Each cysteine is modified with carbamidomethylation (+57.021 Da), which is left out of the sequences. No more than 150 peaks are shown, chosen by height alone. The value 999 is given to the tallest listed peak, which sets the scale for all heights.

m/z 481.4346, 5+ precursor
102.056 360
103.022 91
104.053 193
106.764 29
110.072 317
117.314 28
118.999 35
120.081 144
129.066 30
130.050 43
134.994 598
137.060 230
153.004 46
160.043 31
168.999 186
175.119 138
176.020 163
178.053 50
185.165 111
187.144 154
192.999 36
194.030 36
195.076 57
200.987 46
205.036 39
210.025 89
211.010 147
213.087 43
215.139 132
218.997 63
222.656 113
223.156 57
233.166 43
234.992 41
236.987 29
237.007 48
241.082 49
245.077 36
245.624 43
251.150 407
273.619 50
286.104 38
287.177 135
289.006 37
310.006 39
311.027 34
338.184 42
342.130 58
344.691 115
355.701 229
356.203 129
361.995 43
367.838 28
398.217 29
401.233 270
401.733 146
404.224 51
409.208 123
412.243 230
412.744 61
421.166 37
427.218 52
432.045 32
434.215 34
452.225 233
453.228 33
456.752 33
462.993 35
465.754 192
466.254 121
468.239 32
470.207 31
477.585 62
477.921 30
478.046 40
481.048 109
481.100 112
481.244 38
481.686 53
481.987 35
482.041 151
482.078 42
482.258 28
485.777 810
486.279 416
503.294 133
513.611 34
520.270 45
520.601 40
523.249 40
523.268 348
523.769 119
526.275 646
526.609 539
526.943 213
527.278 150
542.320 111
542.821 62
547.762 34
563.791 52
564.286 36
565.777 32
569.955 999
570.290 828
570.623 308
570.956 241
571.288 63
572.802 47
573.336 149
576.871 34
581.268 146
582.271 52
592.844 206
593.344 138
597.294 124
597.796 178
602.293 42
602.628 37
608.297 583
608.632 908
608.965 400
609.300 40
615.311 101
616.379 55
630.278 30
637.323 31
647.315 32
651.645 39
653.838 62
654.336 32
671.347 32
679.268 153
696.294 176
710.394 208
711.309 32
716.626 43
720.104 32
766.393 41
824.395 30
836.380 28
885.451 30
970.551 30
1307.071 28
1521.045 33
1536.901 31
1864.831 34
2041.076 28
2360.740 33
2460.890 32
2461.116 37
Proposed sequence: HLSNEDMFREVDEIDEIRR
ID confidence: very strong
Calculated monoisotopic mass: 2402.1285 Da | Precursor error: +3.4 ppm | Bond coverage: 15 of 18 | From protein: Transcription elongation factor A protein-like 9 (TCEAL9, Q9UHQ7) | Neutral mass: 2402.137 Da | Order taken from the database: H1-L2, F8-R9, I17-R18
Identified fragments:
102.056,immonium E
104.053,immonium M
110.072,immonium H
120.081,immonium F
175.119,y1+
222.656,y3++
223.156,y3++ isotope
245.077,internal-ED
251.150,b2+
287.177,y4++
338.184,b3+
344.691,y5++
401.233,y6++
401.733,y6++ isotope
434.215,b4-H2O+
452.225,b4+
453.228,b4+ isotope
456.752,y7-H2O++
465.754,y7++
466.254,y7++ isotope
523.268,y8++
523.769,y8++ isotope
526.275,y12+++
526.609,y12+++ isotope
526.943,y12+++ 2nd isotope
527.278,y12+++ 3rd isotope
563.791,y9-H2O++
569.955,y13+++
570.290,y13+++ isotope
570.623,y13+++ 2nd isotope
570.956,y13+++ 3rd isotope
572.802,y9++
581.268,b5+
582.271,b5+ isotope
608.297,y14+++
608.632,y14+++ isotope
608.965,y14+++ 2nd isotope
609.300,y14+++ 3rd isotope
630.278,b10++
637.323,y10++
671.347,y5-NH3+
679.268,b6-NH3+
696.294,b6+

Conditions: Sample species: Homo sapiens. The sample: strain: U2OS; material: cells; method: Q Exactive HF; fraction: F2. Proteolysis: trypsin. Fragmentation = HCD.